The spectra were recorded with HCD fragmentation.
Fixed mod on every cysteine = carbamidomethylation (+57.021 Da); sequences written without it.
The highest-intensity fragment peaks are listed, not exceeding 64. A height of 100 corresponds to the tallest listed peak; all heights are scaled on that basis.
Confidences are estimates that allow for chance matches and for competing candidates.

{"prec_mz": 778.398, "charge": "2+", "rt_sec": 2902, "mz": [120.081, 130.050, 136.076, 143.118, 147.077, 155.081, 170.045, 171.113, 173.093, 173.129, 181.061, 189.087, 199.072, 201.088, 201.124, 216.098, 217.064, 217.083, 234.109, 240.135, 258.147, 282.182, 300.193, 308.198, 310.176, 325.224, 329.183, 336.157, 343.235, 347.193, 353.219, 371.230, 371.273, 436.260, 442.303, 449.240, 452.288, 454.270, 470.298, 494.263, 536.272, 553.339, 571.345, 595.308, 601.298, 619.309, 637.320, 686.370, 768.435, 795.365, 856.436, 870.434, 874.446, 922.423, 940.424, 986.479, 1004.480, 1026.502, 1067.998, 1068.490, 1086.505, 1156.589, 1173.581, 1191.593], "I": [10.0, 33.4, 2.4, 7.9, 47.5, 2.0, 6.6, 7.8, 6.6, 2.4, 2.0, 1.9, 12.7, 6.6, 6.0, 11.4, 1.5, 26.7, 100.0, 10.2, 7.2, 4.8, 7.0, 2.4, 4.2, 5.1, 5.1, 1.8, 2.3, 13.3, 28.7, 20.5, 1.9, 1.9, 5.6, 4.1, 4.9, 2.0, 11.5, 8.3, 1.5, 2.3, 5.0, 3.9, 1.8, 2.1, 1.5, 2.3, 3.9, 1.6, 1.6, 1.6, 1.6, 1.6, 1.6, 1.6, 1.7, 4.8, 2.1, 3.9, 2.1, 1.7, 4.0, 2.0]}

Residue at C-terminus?
Q (glutamine).

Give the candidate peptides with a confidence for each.
AVSLVTDSTSTFLSQ, very strong

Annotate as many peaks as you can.
234.11 is y_2, 147.08 is y_1, 130.05 is y_1-NH3, 353.22 is b_4-H2O, 217.08 is y_2-NH3, 371.23 is b_4, 347.19 is y_3, 470.30 is b_5, 216.10 is y_2-H2O, 240.14 is b_3-H2O, 120.08 is imm. F, 494.26 is y_4, 143.12 is a_2, 171.11 is b_2, 258.15 is b_3, 300.19 is int. VSL, 201.12 is int. SL, 442.30 is a_5, 329.18 is y_3-H2O, 571.35 is b_6, 452.29 is b_5-H2O, 282.18 is int. VSL-H2O, 449.24 is int. STFL, 595.31 is y_5, 1068.49 is y_10-H2O, 173.13 is int. SL-CO, 553.34 is b_6-H2O, 686.37 is b_7, 343.24 is a_4, 1086.51 is y_10, 1191.59 is b_12-H2O, 189.09 is int. ST, 336.16 is int. STF, 874.45 is b_9, 856.44 is b_9-H2O, 870.43 is y_8

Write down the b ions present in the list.
b2, b3, b4, b5, b6, b7 and b9.

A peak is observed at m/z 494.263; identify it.
The peak at m/z 494.263 is assigned to y_4, which represents the last 4 residues (FLSQ), charge 1+.

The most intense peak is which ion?
m/z 234.109 is identified as y_2, representing the last 2 residues (SQ), charge 1+.

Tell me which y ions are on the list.
y1, y2, y3, y4, y5, y8 and y10.